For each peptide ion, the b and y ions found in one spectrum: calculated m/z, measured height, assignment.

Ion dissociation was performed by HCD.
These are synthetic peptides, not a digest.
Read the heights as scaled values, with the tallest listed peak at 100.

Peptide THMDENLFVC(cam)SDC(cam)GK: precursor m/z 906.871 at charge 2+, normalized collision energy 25
239.11	100	b2+
364.16	26	y3+
370.15	31	b3+
485.18	13	b4+
566.22	12	y5+
614.22	9	b5+
726.25	58	y6+
825.32	39	y7+
841.35	35	b7+
856.35	34	y14++
972.39	48	y8+
988.42	38	b8+
1085.48	11	y9+
1087.49	38	b9+
1199.52	28	y10+
1443.59	41	y12+
1449.58	10	b12+
1574.63	94	y13+

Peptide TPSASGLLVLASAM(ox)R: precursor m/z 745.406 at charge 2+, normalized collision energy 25
175.12	12	y1+
199.11	13	b2+
286.14	13	b3+
357.18	42	b4+
393.19	22	y3+
444.21	14	b5+
480.22	63	y4+
501.23	9	b6+
551.26	82	y5+
614.31	53	b7+
664.34	100	y6+
694.88	50	y14++
727.40	80	b8+
763.41	91	y7+
826.47	50	b9+
876.50	96	y8+
939.55	23	b10+
989.58	26	y9+
1010.59	14	b11+
1046.60	62	y10+
1133.63	67	y11+
1291.70	28	y13+

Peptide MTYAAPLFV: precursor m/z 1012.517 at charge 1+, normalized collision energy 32
233.10	11	b2+
265.15	84	y2+
378.24	10	y3+
396.16	22	b3+
467.20	27	b4+
475.29	100	y4+
538.23	10	b5+
546.33	14	y5+
635.29	4	b6+
748.37	3	b7+
895.44	2	b8+

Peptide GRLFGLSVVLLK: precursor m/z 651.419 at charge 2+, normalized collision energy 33
147.11	98	y1+
260.20	50	y2+
373.28	29	y3+
415.75	25	b8++
465.28	15	b9++
472.35	12	y4+
731.42	12	b7+
830.49	91	b8+
1042.64	100	b10+
1155.72	28	b11+

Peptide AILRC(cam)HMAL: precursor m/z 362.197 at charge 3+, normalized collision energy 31
132.10	80	y1+
185.13	38	b2+
203.14	57	y2+
334.18	4	y3+
376.21	70	b6++
394.19	15	y6++
441.73	35	b7++
450.73	40	y7++
454.31	17	b4+
477.24	3	b8++
507.27	10	y8++
614.34	17	b5+
751.40	100	b6+
787.37	15	y6+
882.44	3	b7+
900.45	11	y7+

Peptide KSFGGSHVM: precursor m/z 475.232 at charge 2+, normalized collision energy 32
150.06	19	y1+
216.13	12	b2+
249.13	25	y2+
351.17	77	b7++
363.20	1	b3+
386.19	20	y3+
400.71	12	b8++
473.22	4	y4+
477.25	3	b5+
530.24	7	y5+
564.28	30	b6+
587.26	27	y6+
701.34	100	b7+
734.33	32	y7+
800.40	3	b8+
821.36	53	y8+

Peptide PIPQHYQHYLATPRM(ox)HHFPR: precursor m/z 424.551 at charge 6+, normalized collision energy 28
175.12	20	y1+
210.12	8	y3++
211.14	41	b2+
272.17	76	y2+
278.65	100	y4++
287.16	3	b5++
334.50	5	b8+++
347.18	5	y5++
365.19	3	y8+++
388.86	3	b9+++
419.24	60	y3+
422.55	23	y10+++
432.72	3	b7++
460.24	41	y11+++
501.25	15	b8++
514.60	18	y12+++
516.26	5	b13+++
547.28	23	y8++
556.30	11	y4+
560.28	26	y13+++
597.80	11	y9++
633.32	44	y10++
657.32	6	y15+++
689.86	24	y11++
703.01	7	y16+++
736.38	4	b6+
771.39	9	y12++
864.44	4	b7+

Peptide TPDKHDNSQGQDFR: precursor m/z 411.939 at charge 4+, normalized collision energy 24
175.12	11	y1+
219.11	4	y3++
283.14	5	y4++
311.65	3	y5++
322.19	68	y2+
341.82	13	b9+++
347.66	3	b6++
360.83	8	b10+++
403.51	3	b11+++
404.68	4	b7++
437.21	100	y3+
448.20	32	b8++
512.23	30	b9++
540.74	51	b10++
565.27	11	y4+
604.77	4	b11++
622.29	13	y5+

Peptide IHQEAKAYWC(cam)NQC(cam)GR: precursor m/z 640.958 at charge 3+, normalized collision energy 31
175.12	5	y1+
232.14	8	y2+
251.15	100	b2+
317.64	1	y5++
379.21	16	b3+
389.71	3	b7++
392.17	14	y3+
397.66	5	y6++
471.25	3	b8++
490.69	5	y7++
508.25	8	b4+
520.23	15	y4+
564.29	2	b9++
572.23	2	y8++
579.29	8	b5+
607.75	1	y9++
634.27	38	y5+
644.30	2	b10++
671.79	8	y10++
701.32	1	b11++
707.31	14	y11++
771.83	17	y12++
778.42	4	b7+
794.30	57	y6+
835.86	44	y13++
904.39	6	y14++
941.48	3	b8+
980.38	38	y7+
1143.45	24	y8+
1214.48	21	y9+
1342.58	4	y10+
1413.61	4	y11+

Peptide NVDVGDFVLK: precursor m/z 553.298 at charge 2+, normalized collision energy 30
147.11	14	y1+
214.12	45	b2+
260.20	13	y2+
329.15	22	b3+
359.27	6	y3+
428.21	2	b4+
506.33	10	y4+
621.36	3	y5+
678.38	37	y6+
777.45	24	y7+
892.48	100	y8+
991.55	2	y9+

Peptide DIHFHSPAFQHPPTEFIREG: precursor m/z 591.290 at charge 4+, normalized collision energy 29
229.12	3	b2+
325.66	15	b5++
361.18	2	y3+
366.18	10	b3+
369.17	21	b6++
417.70	1	b7++
453.22	5	b8++
474.27	2	y4+
474.74	8	y8++
513.25	7	b4+
523.27	100	y9++
526.75	2	b9++
542.61	39	y14+++
571.62	8	y15+++
581.27	10	b15+++
591.80	53	y10++
617.30	1	y16+++
621.34	8	y5+
650.30	17	b5+
655.83	3	y11++
659.31	7	b11++
666.33	6	y17+++
712.01	16	y18+++
729.36	15	y12++
737.34	12	b6+
750.38	5	y6+
756.36	2	b13++
764.88	14	y13++
813.41	33	y14++
851.43	4	y7+
856.92	6	y15++
925.45	6	y16++
948.48	13	y8+
1045.53	19	y9+
1052.49	2	b9+
1180.55	5	b10+
1182.59	2	y10+

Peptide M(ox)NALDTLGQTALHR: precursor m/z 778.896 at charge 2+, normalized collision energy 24
175.12	26	y1+
262.09	55	b2+
312.18	36	y2+
333.12	83	b3+
425.26	21	y3+
446.21	27	b4+
496.30	16	y4+
498.78	3	y9++
556.30	2	y10++
561.23	31	b5+
597.35	23	y5+
612.84	4	y11++
648.36	15	y12++
662.28	14	b6+
705.38	4	y13++
725.41	15	y6+
775.37	12	b7+
782.43	100	y7+
832.39	3	b8+
895.51	29	y8+
960.45	4	b9+
996.56	43	y9+
1061.49	2	b10+
1111.59	57	y10+
1132.53	3	b11+
1224.67	36	y11+
1245.61	4	b12+
1295.71	12	y12+
1382.67	8	b13+
1409.75	2	y13+

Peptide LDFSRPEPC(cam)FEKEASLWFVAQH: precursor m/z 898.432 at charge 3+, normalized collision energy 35
156.08	100	y1+
229.12	10	b2+
284.14	10	y2+
355.17	27	y3+
376.19	2	b3+
423.21	2	b7++
454.24	14	y4+
463.22	2	b4+
601.31	11	y5+
619.32	25	b5+
658.34	3	y11++
716.37	5	b6+
787.39	8	y6+
818.38	9	b13++
845.42	37	b7+
853.90	5	b14++
900.47	2	y7+
942.47	4	b8+
953.95	3	b16++
987.50	4	y8+
989.46	2	y16++
1046.99	2	b17++
1058.54	3	y9+
1102.50	13	b9+
1187.58	3	y10+
1249.57	9	b10+
1378.61	23	b11+
1506.70	4	b12+
1635.75	2	b13+

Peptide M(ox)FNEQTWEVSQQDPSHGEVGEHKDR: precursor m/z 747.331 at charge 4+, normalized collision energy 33
175.12	32	y1+
295.11	11	b2+
513.75	7	y9++
538.20	8	b4+
555.30	13	y4+
582.28	16	y10++
602.61	10	y16+++
674.32	100	y12++
731.84	9	y13++
741.36	17	y6+
767.30	15	b6+
795.87	16	y14++
903.41	42	y16++
952.95	19	y17++
1017.47	15	y18++
1026.50	26	y9+
1161.03	9	y20++
1347.64	25	y12+